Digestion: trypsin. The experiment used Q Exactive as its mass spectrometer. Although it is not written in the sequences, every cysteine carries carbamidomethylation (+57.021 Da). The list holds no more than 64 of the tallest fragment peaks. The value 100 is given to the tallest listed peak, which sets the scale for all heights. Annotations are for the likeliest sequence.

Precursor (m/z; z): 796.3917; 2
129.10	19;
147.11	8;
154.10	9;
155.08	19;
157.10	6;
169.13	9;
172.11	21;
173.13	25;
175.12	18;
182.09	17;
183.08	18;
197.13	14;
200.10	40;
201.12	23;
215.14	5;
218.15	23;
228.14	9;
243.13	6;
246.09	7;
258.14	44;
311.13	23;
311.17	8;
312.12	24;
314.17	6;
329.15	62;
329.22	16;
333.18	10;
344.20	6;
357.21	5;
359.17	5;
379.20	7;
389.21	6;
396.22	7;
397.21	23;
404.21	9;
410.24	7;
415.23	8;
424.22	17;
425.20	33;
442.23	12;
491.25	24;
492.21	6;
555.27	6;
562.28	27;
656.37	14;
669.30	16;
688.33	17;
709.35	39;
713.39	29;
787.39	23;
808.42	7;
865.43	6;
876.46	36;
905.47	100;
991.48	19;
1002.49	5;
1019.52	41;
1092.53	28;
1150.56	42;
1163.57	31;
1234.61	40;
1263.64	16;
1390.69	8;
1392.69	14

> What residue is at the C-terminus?
K, that is, lysine.

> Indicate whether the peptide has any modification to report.
No, none.

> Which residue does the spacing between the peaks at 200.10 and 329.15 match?
Peak-to-peak difference 129.05; matches glutamate (E), residue mass 129.04.

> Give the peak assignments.
129.10 -> y1-H2O | 147.11 -> y1 | 169.13 -> int PV-CO | 172.11 -> a2 | 182.09 -> b2-H2O | 183.08 -> b2-NH3 | 197.13 -> int PV | 200.10 -> b2 | 201.12 -> y2-NH3 | 215.14 -> int EI-CO | 218.15 -> y2 | 243.13 -> int EI | 246.09 -> int MN | 311.13 -> b3-H2O | 311.17 -> int NPV | 312.12 -> b3-NH3 | 314.17 -> int AEI | 329.15 -> b3 | 333.18 -> y3 | 344.20 -> int PVF | 359.17 -> int IMN | 404.21 -> y4 | 415.23 -> int PVFA | 424.22 -> b4-H2O | 425.20 -> b4-NH3 | 442.23 -> b4 | 491.25 -> y5 | 562.28 -> y6 | 669.30 -> b6-H2O | 688.33 -> y13-NH3²⁺ | 709.35 -> y7 | 787.39 -> precursor-H2O²⁺ | 808.42 -> y8 | 865.43 -> b8-H2O | 905.47 -> y9 | 1002.49 -> y10-NH3 | 1019.52 -> y10 | 1150.56 -> y11 | 1263.64 -> y12 | 1392.69 -> y13

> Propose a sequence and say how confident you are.
1) QAEIMNPVFASADAK: very strong, 99%

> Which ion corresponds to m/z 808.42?
At m/z 808.42: y8, corresponding to the last 8 residues (VFASADAK), charge 1+.